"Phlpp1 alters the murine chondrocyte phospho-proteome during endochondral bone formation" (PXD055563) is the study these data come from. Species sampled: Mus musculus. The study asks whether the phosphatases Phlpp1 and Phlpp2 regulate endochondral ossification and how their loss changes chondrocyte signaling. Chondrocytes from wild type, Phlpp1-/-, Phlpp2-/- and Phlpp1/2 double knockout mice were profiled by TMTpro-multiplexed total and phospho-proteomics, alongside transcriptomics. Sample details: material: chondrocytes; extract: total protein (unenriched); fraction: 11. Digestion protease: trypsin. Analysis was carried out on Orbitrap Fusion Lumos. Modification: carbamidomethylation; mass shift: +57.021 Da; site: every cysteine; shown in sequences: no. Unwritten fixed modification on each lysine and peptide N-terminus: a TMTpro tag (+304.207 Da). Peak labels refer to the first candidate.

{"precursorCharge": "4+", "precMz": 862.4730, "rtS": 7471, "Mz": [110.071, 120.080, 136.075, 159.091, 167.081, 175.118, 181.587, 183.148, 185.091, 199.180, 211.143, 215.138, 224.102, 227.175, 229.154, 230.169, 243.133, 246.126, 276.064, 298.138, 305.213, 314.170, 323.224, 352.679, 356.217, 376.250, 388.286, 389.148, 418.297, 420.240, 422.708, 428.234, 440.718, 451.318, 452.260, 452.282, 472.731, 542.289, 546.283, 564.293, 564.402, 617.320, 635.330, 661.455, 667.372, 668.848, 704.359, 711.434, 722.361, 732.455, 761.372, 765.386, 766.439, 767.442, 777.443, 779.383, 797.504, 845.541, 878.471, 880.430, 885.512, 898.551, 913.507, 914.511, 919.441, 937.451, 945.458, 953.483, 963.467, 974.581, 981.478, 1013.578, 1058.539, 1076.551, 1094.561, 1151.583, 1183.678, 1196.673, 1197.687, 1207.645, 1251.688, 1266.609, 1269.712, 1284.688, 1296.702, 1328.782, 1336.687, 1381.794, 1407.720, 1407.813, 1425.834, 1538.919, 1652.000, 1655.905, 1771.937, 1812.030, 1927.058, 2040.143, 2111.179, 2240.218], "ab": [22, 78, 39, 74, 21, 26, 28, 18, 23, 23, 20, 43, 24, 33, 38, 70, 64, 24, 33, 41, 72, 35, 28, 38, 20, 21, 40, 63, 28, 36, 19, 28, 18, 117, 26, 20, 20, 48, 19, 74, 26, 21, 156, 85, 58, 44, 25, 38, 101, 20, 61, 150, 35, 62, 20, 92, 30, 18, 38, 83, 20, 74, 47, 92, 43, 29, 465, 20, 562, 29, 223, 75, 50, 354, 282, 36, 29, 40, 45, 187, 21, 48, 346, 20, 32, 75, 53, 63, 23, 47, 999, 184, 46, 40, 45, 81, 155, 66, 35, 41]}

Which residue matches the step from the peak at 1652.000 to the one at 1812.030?
They sit 160.030 apart, and that matches cysteine (C) with carbamidomethylation (residue mass 160.031).

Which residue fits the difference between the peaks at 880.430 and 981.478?
Spacing 101.048 -> threonine (T), residue mass 101.048.

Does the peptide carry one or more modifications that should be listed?
No, there is none to report.

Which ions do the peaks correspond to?
229.15 (y(2)); 661.46 (y(3)); 974.58 (y(6)); 1328.78 (y(9)); 1425.83 (y(10)); 1538.92 (y(11)); 1652.00 (y(12)); 1812.03 (y(13)); 1927.06 (y(14)); 2040.14 (y(15)); 2111.18 (y(16)); 2240.22 (y(17)); 420.24 (b(1)); 564.29 (b(3)); 635.33 (b(4)); 722.36 (b(5)); 779.38 (b(6)); 880.43 (b(7)); 981.48 (b(8)); 1094.56 (b(9)); 1207.65 (b(10)); 1336.69 (b(11)); 1407.72 (b(12)); 211.14 (y(2)-H2O); 1407.81 (y(10)-H2O); 546.28 (b(3)-H2O); 617.32 (b(4)-H2O); 761.37 (b(6)-H2O); 963.47 (b(8)-H2O); 1076.55 (b(9)-H2O); 953.48 (a(8)); 199.18 (int(LL-CO)); 215.14 (int(TL)); 227.18 (int(LL)); 243.13 (int(LE)); 276.06 (int(DC)); 314.17 (int(LEA)); 356.22 (int(LLE)); 389.15 (int(LDC)); 452.26 (int(PPTR)); 305.21 (intact tag)

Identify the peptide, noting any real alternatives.
DGSASGTTLLEALDCILPPTRPTDKPL (99%)

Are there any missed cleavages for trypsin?
None.

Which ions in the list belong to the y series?
y2, y3, y6, y9, y10, y11, y12, y13, y14, y15, y16 and y17.

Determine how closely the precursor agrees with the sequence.
The deviation from the calculated m/z of 862.4729 is +0.2 ppm.

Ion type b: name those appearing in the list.
b1, b3, b4, b5, b6, b7, b8, b9, b10, b11 and b12.